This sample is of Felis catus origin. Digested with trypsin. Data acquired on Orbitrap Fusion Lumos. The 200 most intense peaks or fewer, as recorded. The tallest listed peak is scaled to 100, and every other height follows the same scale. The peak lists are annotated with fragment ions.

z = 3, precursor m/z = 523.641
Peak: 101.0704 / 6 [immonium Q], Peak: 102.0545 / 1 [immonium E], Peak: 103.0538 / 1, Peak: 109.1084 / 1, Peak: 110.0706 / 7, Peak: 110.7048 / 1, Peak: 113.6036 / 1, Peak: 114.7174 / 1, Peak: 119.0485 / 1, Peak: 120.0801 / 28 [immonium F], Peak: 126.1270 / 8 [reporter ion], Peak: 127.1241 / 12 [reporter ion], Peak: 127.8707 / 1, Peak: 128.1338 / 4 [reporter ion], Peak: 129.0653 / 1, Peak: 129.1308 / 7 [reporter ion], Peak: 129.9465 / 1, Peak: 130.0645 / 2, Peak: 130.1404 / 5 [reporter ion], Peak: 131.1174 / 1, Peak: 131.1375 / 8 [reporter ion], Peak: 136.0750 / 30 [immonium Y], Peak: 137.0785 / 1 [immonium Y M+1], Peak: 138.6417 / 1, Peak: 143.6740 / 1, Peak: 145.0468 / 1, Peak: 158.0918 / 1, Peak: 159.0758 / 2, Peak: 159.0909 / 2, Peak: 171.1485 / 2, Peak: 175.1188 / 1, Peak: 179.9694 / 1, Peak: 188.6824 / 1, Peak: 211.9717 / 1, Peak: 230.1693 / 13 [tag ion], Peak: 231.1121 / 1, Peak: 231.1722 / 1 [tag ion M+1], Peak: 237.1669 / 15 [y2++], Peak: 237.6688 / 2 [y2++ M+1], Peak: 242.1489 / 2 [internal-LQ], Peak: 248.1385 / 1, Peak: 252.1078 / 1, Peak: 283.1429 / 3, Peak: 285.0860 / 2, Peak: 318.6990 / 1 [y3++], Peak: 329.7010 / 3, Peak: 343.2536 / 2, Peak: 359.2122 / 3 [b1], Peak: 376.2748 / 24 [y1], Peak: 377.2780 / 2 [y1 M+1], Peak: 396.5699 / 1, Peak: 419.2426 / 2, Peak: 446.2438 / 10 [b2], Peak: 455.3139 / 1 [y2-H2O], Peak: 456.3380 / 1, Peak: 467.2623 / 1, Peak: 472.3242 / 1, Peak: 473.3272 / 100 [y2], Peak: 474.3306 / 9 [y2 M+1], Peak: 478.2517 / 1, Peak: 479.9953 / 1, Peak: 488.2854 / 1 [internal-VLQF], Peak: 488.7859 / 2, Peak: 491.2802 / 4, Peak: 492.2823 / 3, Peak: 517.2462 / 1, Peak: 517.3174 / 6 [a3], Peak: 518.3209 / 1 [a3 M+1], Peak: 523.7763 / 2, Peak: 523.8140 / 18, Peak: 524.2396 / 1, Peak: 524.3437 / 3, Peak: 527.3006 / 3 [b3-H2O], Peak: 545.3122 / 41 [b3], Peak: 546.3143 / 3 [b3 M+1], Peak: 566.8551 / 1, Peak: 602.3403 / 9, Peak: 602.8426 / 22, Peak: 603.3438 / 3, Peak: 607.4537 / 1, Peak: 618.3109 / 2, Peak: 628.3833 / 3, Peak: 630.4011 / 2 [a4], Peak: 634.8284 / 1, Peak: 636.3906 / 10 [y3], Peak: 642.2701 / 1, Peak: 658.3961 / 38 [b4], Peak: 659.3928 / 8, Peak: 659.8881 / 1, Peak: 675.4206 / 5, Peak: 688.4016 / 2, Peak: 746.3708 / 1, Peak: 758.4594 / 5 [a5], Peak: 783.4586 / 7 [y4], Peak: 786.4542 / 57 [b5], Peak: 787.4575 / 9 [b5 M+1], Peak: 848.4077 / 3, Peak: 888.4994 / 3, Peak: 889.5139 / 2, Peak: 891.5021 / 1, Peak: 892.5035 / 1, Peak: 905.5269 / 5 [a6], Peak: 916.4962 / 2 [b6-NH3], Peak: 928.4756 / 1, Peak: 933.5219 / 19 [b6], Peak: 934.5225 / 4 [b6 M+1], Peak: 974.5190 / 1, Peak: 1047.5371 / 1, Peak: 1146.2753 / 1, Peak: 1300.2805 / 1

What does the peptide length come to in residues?
9 residues in total.

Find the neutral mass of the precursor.
1567.901 Da, obtained as 3 × (m/z − 1.00728).

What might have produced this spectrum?
(tmt)-ESVLQFYPK(tmt) [99%]

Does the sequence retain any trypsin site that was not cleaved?
No.

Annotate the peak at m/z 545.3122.
The signal at m/z 545.3122 is annotated b3: the first 3 residues (ESV), charge 1+.

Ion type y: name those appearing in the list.
y1, y2, y3 and y4.